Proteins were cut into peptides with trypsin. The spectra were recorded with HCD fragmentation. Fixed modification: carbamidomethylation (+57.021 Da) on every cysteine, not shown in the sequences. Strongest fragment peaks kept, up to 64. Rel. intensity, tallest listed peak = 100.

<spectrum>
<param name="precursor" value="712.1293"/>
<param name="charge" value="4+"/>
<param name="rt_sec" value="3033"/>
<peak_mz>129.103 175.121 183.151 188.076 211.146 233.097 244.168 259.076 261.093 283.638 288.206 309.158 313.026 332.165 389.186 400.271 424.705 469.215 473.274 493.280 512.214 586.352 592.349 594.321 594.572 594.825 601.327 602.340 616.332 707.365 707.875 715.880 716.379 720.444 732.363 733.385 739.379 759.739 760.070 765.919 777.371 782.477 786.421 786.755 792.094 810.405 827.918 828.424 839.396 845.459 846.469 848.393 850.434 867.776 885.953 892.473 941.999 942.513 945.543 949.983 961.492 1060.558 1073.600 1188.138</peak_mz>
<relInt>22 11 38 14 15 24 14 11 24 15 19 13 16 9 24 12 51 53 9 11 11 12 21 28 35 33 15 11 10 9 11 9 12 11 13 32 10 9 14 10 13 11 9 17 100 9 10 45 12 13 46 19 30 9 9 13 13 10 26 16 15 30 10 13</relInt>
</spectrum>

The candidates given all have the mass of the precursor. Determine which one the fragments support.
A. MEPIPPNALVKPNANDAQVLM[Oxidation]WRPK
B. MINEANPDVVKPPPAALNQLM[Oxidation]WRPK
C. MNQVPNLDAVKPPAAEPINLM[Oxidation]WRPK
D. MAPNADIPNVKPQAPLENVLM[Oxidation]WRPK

A, MEPIPPNALVKPNANDAQVLM[Oxidation]WRPK.

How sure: probable
Assignments: 244.168 [y2], 400.271 [y3], 586.352 [y4], 733.385 [y5], 846.469 [y6], 945.543 [y7], 473.274 [y7(2+)], 1073.600 [y8], 828.424 [y14(2+)], 892.473 [y15(2+)], 941.999 [y16(2+)], 760.070 [y20(3+)], 1188.138 [y21(2+)], 261.093 [b2], 129.103 [y1-18], 782.477 [y6-64], 233.097 [a2], 707.875 [prec-17(4+)], 309.158 [PPN internal], 493.280 [PPNAL internal], 512.214 [PNAND internal], 592.349 [PPNALV internal]